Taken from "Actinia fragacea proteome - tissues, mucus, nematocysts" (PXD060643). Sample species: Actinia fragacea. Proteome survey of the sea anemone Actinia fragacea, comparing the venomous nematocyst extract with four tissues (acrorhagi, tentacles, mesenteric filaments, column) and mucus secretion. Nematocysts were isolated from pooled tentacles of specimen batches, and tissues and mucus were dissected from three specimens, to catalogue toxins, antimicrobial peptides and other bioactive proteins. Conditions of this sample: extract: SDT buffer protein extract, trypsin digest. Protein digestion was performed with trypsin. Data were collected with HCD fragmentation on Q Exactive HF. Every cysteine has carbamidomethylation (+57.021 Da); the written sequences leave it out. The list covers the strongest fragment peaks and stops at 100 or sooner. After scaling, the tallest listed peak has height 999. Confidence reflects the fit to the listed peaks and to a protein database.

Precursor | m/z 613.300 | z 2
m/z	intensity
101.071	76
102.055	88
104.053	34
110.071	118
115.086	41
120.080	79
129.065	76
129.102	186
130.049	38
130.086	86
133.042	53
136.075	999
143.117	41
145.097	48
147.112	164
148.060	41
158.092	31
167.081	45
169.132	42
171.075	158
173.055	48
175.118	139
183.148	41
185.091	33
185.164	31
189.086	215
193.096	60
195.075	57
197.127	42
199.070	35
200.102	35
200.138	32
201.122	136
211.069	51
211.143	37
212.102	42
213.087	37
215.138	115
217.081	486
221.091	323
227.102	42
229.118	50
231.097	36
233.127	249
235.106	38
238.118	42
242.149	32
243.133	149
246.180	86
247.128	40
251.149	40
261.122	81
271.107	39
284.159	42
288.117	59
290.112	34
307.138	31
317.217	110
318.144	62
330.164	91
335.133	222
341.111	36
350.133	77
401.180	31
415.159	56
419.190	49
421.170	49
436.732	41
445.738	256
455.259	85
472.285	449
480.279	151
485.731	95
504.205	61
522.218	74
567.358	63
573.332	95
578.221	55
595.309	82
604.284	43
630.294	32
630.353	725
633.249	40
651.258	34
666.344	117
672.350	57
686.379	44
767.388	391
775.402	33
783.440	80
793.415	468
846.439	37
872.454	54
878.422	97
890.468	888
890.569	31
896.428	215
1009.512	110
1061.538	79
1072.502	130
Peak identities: 136.075 immonium Y | 217.081 b2 | 767.388 y7 | 189.086 a2 | 896.428 y8 | 129.102 y1-H2O | 147.112 y1 | 480.279 y4 | 666.344 y6 | 1009.512 y9 | 317.217 y3 | 878.422 y8-H2O | 330.164 b3 | 102.055 immonium E | 130.086 y1-NH3 | 246.180 y2 | 595.309 y5 | 350.133 internal ADY | 288.117 internal TAD | 421.170 internal ADYA | 199.070 b2-H2O
Potential peptides:
- TDLETADYAVK (prob. 99%)
Modifications: none
Chemical formula: C53H84N12O21
Intensity explained: 34%
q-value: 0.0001
Protein match: Dolichyl-diphosphooligosaccharide--protein glycosyltransferase subunit 2 (LOC116290094, A0A6P8HJS3)
Measured neutral mass: 1224.585 Da
Peptide ends: one end was not made by the enzyme